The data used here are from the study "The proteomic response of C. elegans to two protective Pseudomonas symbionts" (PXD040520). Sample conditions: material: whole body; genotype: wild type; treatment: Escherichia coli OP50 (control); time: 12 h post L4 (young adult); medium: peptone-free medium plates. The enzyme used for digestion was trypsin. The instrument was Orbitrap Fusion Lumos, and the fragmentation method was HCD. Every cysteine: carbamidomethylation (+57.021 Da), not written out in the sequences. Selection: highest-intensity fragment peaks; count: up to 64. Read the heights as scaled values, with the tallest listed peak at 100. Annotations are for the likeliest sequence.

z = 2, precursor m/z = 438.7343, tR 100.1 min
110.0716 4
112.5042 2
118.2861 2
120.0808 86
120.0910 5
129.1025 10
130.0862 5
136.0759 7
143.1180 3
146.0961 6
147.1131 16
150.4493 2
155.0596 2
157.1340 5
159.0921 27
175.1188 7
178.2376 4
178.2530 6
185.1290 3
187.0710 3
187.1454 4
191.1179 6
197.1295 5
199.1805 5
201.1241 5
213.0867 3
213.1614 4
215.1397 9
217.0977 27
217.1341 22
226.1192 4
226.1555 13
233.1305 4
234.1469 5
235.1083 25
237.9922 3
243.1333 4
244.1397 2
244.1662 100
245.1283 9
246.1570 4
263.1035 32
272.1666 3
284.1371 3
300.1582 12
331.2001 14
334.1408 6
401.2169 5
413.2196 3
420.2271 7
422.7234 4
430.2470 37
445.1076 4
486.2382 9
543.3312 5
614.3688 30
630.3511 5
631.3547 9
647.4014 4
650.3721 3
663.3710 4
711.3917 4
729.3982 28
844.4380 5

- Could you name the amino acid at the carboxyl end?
  K, that is, lysine.

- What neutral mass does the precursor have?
  It is 875.454 Da, since (m/z − 1.00728) × 2 gives that value.

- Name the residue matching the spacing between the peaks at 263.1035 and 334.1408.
  The spacing of 71.0373 matches alanine (A), whose residue mass is 71.0371.

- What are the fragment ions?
  y1 +K 147.11
y2 +P 244.17
y3 +W 430.25
y4 +I 543.33
y4++ 272.17
y5 +A 614.37
y6 +D 729.40
b2 +FD 263.10
b3 +A 334.14
y1-H2O 129.10
y1-NH3 130.09
y2-H2O 226.16
y3-NH3 413.22
y6-H2O 711.39
a2 235.11
AI-CO internal 157.13
AI internal 185.13
DA internal 187.07
DAI internal 300.16
DAIW internal 486.24
imm F 120.08
imm W 159.09

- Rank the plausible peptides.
  FDAIWPK 99%

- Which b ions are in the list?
  b2 and b3.

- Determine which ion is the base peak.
  The m/z 244.1662 peak is y2, meaning the last 2 residues (PK), charge 1+.

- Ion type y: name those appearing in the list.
  y1, y2, y3, y4, y5 and y6.